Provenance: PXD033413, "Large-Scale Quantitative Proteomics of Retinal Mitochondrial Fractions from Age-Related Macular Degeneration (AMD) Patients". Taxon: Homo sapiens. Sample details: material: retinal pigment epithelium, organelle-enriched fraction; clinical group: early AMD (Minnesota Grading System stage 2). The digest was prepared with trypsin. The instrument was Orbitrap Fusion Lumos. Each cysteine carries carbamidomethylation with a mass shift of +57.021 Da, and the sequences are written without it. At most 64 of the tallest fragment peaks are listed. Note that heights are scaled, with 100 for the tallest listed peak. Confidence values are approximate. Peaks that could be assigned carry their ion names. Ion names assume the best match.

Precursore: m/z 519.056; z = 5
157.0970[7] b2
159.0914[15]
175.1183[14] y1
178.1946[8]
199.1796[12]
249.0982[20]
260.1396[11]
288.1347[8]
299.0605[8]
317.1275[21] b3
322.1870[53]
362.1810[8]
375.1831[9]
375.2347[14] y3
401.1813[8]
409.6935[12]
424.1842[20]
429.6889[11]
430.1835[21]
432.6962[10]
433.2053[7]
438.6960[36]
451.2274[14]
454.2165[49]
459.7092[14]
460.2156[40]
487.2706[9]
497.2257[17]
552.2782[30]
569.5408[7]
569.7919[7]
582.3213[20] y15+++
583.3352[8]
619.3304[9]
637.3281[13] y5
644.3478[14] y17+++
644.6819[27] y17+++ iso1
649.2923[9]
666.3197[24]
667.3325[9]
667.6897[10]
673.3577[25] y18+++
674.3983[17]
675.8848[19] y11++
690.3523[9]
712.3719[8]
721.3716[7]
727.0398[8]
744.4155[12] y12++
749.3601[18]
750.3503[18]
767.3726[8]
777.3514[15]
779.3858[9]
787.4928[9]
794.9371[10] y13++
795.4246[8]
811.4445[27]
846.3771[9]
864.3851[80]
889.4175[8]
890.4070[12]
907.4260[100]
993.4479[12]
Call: GVCPCSGEGVTHHRPPLLFDLSR
Estimated probability: 0.99
PTMs: only the fixed ones
Molecular formula: C111H175N35O33S2
Monoisotopic mass: 2590.2533 Da
Share of listed intensity explained: 18%
Cleavages seen: 11 of 22
Protein's organism: Homo sapiens
Measured neutral mass: 2590.244 Da
Residues whose order the peaks leave open: G1-V2, P4-C5, G7-E8, G9-V10, H13-L18, F19-D20, L21-S22